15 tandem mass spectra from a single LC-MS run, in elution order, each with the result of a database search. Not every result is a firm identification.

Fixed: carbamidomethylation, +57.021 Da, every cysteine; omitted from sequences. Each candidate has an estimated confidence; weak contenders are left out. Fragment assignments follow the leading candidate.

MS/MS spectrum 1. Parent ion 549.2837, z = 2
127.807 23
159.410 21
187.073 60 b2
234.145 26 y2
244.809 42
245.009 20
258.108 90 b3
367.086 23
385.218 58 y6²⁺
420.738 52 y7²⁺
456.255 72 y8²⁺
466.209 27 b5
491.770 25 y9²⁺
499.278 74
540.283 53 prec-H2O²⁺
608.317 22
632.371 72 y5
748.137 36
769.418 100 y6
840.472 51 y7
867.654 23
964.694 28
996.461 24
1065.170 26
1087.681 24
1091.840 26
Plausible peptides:
1) DAAAHGLK[+100.0160]SK | weak, 55%
2) DAAAHGLKSK[+100.0160] | weak, 40%
The doubt is over which residue is modified.
Protein's organism: Saccharomyces cerevisiae

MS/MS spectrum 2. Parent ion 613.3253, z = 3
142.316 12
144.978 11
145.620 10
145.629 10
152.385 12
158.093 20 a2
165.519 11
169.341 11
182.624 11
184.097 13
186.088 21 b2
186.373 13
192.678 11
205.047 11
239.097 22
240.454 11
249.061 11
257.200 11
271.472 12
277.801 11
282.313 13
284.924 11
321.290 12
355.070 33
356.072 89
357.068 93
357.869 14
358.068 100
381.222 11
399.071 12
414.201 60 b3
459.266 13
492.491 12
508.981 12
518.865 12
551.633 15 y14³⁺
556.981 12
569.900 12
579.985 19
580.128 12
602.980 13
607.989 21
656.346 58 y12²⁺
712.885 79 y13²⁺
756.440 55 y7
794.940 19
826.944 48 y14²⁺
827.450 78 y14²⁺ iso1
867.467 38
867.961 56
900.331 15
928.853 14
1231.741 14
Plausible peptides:
1) NAK[+100.0160]LSIM[+15.9949]HAPSARPTK | strong, 90%
Calculated monoisotopic mass: 1836.9516 Da
Bonds covered: 4 of 15
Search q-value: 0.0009
Protein's organism: Saccharomyces cerevisiae

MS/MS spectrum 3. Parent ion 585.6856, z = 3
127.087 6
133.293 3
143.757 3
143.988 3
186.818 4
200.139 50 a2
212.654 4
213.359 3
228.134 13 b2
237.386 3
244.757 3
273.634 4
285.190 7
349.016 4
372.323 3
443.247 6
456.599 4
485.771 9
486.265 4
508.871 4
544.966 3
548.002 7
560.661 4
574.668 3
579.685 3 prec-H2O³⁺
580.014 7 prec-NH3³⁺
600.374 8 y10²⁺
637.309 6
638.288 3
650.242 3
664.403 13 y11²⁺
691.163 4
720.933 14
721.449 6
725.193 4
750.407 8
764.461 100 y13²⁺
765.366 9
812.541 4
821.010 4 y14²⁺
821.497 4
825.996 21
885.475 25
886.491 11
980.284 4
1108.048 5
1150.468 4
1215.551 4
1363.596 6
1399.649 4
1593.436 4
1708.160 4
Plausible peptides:
1) NLSLQTGTKPVLKKK[+100.0160] | strong, 85%
Calculated monoisotopic mass: 1754.0302 Da
Bonds covered: 4 of 14
Protein's organism: Saccharomyces cerevisiae

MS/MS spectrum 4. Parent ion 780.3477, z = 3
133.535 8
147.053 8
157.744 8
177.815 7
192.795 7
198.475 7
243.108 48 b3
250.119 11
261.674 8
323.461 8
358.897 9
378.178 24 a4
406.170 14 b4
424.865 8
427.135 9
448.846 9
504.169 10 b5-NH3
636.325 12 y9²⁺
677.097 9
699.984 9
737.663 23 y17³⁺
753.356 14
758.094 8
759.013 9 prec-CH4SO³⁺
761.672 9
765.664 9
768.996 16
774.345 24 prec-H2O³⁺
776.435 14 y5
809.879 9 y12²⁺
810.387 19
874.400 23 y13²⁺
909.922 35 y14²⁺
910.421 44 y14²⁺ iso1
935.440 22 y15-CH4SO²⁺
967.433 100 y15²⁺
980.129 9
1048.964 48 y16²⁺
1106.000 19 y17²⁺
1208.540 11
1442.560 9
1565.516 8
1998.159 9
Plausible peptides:
1) GANYDAEEM[+15.9949]AHDDKPLYK[+100.0160]R | strong, 90%
Calculated monoisotopic mass: 2338.0172 Da
Bonds covered: 8 of 18
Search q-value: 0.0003
Protein's organism: Saccharomyces cerevisiae

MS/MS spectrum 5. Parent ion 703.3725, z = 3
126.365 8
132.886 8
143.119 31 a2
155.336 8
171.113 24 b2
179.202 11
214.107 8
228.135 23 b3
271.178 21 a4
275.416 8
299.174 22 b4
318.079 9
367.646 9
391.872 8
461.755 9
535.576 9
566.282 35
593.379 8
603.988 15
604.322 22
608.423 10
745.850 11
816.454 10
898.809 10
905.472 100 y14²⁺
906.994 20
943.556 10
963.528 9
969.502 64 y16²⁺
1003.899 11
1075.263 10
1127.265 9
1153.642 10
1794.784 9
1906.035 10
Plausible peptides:
1) AVGAPIERPKSFSTEK[+100.0160]YK | very weak, 30%
2) AVGAPIERPK[+100.0160]SFSTEKYK | very weak, 20%
3) AVGAPIERPKSFSTEKYK[+100.0160] | very weak, 5%
The doubt is over which residue is modified.

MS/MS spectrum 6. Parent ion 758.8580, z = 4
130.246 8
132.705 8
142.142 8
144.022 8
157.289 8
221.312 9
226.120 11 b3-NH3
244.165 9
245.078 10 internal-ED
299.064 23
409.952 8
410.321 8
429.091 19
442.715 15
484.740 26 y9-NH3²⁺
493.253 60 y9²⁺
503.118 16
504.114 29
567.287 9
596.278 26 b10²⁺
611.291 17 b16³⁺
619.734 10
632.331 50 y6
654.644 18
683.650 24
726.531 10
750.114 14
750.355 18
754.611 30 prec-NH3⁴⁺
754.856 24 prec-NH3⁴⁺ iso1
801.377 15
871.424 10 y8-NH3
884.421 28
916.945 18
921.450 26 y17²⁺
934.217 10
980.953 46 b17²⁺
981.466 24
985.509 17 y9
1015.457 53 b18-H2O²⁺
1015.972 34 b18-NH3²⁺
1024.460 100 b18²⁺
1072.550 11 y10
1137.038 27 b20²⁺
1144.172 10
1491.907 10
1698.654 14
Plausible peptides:
1) GKGHFDTGYK[+100.0160]SGVHM[+15.9949]IESPQQAEDVAK | weak, 45%
2) GK[+100.0160]GHFDTGYKSGVHM[+15.9949]IESPQQAEDVAK | very weak, 10%
The doubt is over which residue is modified.

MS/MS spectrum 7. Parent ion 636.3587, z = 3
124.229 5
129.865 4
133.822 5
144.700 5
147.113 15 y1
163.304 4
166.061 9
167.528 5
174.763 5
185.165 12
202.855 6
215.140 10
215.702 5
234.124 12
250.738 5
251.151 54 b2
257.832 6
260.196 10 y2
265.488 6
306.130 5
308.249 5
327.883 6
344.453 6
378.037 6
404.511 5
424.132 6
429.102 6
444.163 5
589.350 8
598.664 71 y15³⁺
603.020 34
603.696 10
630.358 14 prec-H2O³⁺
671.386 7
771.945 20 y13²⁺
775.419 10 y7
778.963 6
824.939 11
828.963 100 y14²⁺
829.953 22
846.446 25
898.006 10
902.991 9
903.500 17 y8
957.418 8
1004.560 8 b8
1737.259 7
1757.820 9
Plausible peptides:
1) LHNIK[+100.0160]QGIKEDALSLK | weak, 50%
2) LHNIKQGIK[+100.0160]EDALSLK | very weak, 35%
The doubt is over which residue is modified.
Protein's organism: Saccharomyces cerevisiae

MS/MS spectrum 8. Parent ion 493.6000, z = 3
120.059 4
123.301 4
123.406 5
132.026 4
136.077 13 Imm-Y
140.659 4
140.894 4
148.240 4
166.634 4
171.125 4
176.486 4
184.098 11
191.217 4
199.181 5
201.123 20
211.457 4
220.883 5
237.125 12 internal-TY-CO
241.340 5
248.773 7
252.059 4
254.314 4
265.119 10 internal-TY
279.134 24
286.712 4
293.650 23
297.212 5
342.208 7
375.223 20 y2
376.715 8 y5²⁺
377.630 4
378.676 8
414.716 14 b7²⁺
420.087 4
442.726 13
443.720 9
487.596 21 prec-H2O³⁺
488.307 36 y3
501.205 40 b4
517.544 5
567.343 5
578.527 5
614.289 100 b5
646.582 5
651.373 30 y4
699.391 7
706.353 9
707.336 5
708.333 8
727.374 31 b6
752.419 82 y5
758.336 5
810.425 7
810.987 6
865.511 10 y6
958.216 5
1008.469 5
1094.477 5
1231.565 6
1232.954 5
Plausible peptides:
1) DRNDLITYLKK[+100.0160] | moderate, 80%
2) DRNDLITYLK[+100.0160]K | very weak, 20%
The doubt is over which residue is modified.
Protein's organism: Saccharomyces cerevisiae

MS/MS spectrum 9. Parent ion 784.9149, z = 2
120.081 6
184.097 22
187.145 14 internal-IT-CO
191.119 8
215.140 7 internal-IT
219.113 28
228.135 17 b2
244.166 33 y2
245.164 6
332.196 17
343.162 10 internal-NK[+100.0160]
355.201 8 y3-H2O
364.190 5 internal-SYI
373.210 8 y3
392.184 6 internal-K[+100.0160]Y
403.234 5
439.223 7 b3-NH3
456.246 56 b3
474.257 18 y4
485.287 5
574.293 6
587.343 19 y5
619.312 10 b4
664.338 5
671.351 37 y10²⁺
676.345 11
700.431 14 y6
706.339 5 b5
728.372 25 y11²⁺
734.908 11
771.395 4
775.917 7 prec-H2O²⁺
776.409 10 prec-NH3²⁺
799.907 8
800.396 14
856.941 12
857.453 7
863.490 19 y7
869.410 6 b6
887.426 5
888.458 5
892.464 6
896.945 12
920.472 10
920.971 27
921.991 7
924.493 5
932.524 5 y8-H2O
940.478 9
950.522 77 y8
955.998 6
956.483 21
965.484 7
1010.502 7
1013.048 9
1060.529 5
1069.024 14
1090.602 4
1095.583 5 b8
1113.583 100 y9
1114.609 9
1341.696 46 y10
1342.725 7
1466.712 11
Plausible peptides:
1) LNK[+100.0160]YSYIITEPK | very strong, 99%
Calculated monoisotopic mass: 1567.8134 Da
Bonds covered: 10 of 11
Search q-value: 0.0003
Protein's organism: Saccharomyces cerevisiae

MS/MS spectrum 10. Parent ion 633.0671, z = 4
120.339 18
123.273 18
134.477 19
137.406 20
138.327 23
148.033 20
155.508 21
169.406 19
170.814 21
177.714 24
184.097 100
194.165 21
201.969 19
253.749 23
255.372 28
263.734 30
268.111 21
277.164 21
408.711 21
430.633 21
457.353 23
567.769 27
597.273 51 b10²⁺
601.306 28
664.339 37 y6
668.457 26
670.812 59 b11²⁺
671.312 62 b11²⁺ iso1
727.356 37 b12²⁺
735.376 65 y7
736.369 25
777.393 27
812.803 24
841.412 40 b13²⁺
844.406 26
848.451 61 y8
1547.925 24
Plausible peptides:
1) YSHTHQLNPDFIK[+100.0160]LAEAM[+15.9949]GLK | strong, 90%
Calculated monoisotopic mass: 2528.2370 Da
Bonds covered: 6 of 20
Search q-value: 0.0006
Protein's organism: Saccharomyces cerevisiae

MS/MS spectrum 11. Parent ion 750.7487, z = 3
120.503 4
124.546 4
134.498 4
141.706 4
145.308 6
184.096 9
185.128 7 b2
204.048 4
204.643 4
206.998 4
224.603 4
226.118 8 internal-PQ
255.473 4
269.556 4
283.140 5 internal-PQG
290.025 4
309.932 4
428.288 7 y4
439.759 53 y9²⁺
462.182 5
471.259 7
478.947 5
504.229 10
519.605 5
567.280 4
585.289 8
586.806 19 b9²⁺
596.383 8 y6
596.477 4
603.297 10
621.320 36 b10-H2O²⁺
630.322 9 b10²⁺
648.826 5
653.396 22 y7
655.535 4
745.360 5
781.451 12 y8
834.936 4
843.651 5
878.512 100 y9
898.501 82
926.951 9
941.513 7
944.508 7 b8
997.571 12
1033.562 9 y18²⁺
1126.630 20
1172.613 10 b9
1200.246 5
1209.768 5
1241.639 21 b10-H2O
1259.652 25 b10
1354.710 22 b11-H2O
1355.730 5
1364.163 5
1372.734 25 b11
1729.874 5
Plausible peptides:
1) IANVVHFYK[+100.0160]SLPQGPAPAIK | strong, 90%
Calculated monoisotopic mass: 2249.2208 Da
Bonds covered: 9 of 19
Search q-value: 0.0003
Protein's organism: Saccharomyces cerevisiae

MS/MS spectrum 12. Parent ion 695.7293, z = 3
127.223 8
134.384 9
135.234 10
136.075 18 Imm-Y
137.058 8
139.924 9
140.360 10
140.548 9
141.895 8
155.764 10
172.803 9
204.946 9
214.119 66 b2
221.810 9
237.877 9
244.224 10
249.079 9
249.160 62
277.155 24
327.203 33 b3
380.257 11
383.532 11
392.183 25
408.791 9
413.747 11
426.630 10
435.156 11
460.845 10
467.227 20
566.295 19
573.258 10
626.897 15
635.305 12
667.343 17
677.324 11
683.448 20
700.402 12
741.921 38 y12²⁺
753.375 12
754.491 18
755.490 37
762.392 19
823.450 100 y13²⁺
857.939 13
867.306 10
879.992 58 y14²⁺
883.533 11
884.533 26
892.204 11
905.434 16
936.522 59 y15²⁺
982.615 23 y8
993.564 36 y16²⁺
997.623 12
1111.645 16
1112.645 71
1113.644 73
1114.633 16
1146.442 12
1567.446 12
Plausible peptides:
1) VNLLYGNK[+100.0160]TPQDILLRK | moderate, 75%
2) VNLLYGNKTPQDILLRK[+100.0160] | very weak, 15%
The doubt is over which residue is modified.
Protein's organism: Saccharomyces cerevisiae

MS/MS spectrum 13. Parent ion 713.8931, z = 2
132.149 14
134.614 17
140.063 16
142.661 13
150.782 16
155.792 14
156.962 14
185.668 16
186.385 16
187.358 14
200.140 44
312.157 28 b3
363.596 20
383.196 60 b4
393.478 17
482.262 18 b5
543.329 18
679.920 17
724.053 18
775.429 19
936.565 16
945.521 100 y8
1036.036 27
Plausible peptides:
1) [-17.0265]-QTVAVGVIK[+100.0160]SVDK | moderate, 65%
2) [-17.0265]-QTVAVGVIKSVDK[+100.0160] | very weak, 20%
The doubt is over which residue is modified.
Protein's organism: Saccharomyces cerevisiae

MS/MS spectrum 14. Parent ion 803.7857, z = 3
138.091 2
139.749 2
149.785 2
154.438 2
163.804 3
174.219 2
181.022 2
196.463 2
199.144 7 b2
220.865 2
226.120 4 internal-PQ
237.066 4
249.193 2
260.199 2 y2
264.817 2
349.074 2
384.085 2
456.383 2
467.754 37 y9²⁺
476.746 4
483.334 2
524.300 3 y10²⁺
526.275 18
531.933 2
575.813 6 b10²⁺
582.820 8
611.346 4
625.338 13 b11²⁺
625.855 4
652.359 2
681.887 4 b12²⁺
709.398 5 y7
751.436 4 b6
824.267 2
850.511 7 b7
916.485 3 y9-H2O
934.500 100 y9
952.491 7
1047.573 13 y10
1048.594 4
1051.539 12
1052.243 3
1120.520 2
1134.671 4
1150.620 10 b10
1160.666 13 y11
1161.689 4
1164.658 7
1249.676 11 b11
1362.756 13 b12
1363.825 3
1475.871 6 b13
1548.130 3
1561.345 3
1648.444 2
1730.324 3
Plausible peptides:
1) VVPQVK[+100.0160]VGDQVLIPQFGGSTIK | strong, 90%
Calculated monoisotopic mass: 2408.3315 Da
Bonds covered: 9 of 21
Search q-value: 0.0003
Protein's organism: Saccharomyces cerevisiae

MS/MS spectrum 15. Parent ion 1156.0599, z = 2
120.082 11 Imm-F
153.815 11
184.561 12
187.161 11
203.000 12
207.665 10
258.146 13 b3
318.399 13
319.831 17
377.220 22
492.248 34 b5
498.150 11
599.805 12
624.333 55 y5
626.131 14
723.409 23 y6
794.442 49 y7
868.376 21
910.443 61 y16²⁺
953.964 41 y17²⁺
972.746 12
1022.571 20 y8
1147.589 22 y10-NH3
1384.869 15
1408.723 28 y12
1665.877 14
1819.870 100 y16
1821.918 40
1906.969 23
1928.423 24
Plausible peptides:
1) SLGFSPDAQDEAAK[+100.0160]AVSNLYK | strong, 90%
Calculated monoisotopic mass: 2310.1016 Da
Bonds covered: 8 of 20
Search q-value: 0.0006
Protein's organism: Saccharomyces cerevisiae

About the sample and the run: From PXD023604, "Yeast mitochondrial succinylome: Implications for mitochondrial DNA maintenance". Species of origin: Saccharomyces cerevisiae. Sample details: material: mitochondria (mitoplasts); genotype: wild type; extract: anti-succinyllysine enrichment. The sample was digested using trypsin. These are HCD spectra acquired on LTQ Orbitrap Elite.